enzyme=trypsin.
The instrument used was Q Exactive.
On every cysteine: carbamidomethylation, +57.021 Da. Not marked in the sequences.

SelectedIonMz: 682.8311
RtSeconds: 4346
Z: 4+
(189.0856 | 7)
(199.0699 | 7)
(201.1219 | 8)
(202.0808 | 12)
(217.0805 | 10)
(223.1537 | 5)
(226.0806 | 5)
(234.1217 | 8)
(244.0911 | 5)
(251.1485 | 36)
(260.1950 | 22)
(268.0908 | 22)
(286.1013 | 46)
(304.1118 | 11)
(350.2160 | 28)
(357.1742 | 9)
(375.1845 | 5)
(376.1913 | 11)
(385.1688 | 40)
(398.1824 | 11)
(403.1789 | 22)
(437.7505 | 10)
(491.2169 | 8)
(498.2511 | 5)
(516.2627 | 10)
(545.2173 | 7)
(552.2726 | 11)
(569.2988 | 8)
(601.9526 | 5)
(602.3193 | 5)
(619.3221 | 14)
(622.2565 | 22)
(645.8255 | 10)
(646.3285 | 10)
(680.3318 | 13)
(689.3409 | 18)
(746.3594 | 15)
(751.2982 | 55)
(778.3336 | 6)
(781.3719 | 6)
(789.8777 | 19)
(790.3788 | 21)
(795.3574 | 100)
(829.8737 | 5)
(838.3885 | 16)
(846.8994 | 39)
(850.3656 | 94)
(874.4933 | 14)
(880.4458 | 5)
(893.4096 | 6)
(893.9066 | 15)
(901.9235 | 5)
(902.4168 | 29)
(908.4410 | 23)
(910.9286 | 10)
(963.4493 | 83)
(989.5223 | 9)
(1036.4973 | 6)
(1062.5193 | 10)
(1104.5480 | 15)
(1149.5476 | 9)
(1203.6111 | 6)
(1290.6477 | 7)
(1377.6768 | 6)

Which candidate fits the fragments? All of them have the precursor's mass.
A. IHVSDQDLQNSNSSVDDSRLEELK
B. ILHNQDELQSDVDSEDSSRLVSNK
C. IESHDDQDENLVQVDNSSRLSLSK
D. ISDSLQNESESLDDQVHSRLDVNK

The peptide is IHVSDQDLQNSNSSVDDSRLEELK (A). Looking at matched b and y ions, we get 22 for A, 0 for B, 0 for C and 4 for D.

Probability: 0.99
Ions assigned: y2+ 260.1950; y7+ 874.4933; y7++ 437.7505; y8+ 989.5223; y9+ 1104.5480; y10+ 1203.6111; y11+ 1290.6477; y11++ 645.8255; y12+ 1377.6768; y12++ 689.3409; y13++ 746.3594; y14++ 789.8777; y15++ 846.8994; y16++ 910.9286; b2+ 251.1485; b3+ 350.2160; b5+ 552.2726; b6+ 680.3318; b7+ 795.3574; b7++ 398.1824; b8+ 908.4410; b9+ 1036.4973; y14-NH3++ 781.3719; y15-NH3++ 838.3885; y16-H2O++ 901.9235; y16-NH3++ 902.4168; b7-NH3+ 778.3336; a2+ 223.1537; a8+ 880.4458; int NS 202.0808; int DQ 244.0911; int QDL 357.1742; y11++ iso1 646.3285; y14++ iso1 790.3788
Probably co-isolated: DTSVIVEMDNSR, charge 2, m/z 683.32; its peaks: b2+ 217.0805; b3+ 304.1118; y3+ 376.1913; b4+ 403.1789; y4+ 491.2169; b5+ 516.2627; y5+ 622.2565; y6+ 751.2982; y7+ 850.3656; y8+ 963.4493; y9+ 1062.5193; y10+ 1149.5476